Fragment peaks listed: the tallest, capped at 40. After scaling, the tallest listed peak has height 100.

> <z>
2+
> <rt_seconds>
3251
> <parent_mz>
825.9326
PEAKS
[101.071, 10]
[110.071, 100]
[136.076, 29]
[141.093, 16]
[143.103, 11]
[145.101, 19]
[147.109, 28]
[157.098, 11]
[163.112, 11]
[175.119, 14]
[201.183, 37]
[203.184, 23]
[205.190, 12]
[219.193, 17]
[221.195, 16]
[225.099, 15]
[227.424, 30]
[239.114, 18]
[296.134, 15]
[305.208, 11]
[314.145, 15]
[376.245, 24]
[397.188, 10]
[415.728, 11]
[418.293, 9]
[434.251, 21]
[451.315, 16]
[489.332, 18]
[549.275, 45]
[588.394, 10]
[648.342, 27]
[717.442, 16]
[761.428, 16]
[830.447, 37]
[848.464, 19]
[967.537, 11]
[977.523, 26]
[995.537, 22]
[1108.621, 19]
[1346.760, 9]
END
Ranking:
1. (itraq8)-EDVLSFIQTHSA (very high, 99%)
Calculated monoisotopic mass: 1649.8568 Da
Mass error: -3.7 ppm
Explained intensity: 52%
Bond coverage: 8 of 11
Measured neutral mass: 1649.851 Da
Matched peaks:
y3	314.145
b1	434.251
b2	549.275
b3	648.342
b4	761.428
b5	848.464
b6	995.537
b7	1108.621
y3-H2O	296.134
y4-H2O	397.188
b5-H2O	830.447
b6-H2O	977.523
a6	967.537
int HS	225.099
int TH	239.114
imm. Q	101.071
imm. H	110.071

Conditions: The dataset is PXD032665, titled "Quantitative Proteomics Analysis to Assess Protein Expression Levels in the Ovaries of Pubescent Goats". Species sampled: Capra hircus. Recorded for this sample: strain: Anhui white goat; material: ovary; itraq mix: prepubertal and pubertal ovaries. Enzyme used for proteolysis: trypsin. Data were collected on Q Exactive HF.